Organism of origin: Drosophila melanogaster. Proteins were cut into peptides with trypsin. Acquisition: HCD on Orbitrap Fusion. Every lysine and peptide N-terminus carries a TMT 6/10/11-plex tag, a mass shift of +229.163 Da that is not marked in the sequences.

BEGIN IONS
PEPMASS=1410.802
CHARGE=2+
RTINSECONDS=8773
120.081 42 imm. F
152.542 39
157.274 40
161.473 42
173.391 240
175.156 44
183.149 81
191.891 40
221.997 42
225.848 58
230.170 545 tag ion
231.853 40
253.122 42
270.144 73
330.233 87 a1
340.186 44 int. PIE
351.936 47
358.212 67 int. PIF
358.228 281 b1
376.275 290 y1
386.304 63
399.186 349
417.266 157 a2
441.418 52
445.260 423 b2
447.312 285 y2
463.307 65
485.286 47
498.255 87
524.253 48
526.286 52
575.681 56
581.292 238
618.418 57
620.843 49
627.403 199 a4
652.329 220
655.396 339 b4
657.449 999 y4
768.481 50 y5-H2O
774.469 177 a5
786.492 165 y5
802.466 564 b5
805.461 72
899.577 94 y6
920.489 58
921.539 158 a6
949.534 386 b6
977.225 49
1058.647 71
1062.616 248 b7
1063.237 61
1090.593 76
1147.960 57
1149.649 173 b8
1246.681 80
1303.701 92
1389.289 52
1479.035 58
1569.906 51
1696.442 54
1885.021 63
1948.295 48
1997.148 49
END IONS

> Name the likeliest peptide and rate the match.
- QSPIFFISPIEGFASALEPLAK 99%